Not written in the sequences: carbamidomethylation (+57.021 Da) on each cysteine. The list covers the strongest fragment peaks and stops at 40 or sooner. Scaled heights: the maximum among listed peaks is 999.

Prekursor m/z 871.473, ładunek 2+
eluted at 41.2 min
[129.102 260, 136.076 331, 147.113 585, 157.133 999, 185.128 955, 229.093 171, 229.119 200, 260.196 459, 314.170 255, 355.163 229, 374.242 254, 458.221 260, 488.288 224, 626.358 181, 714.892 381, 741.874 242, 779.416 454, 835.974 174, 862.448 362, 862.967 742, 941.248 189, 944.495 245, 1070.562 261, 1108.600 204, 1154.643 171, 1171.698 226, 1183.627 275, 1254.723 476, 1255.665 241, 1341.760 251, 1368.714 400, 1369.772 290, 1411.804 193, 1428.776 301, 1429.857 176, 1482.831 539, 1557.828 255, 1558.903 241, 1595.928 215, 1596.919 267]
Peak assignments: 147.113 [y1], 260.196 [y2], 374.242 [y3], 488.288 [y4], 1341.760 [y12], 1428.776 [y13], 714.892 [y13++], 1557.828 [y14], 779.416 [y14++], 185.128 [b2], 314.170 [b3], 458.221 [b5], 1070.562 [b10], 1183.627 [b11], 1368.714 [b13], 741.874 [b14++], 129.102 [y1-H2O], 157.133 [a2], 862.967 [precursor-NH3++], 229.093 [internal-NN], 229.119 [internal-LD]
Candidate sequences: {"AIESGILDRDLANNLK": "almost certain"}
Modified residues: none
Chemical formula: C74H128N22O26
Monoisotopic mass: 1740.9370 Da
Share of listed intensity explained: 62%
Backbone bonds with an ion: 10 of 15
Protein match: Microtubule-actin cross-linking factor 1, isoforms 1/2/3/4/5 (MACF1, Q9UPN3)
Measured neutral mass: 1740.931 Da

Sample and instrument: Organism(s): Homo sapiens. Proteins were subjected to digestion with trypsin. Fragmented by HCD.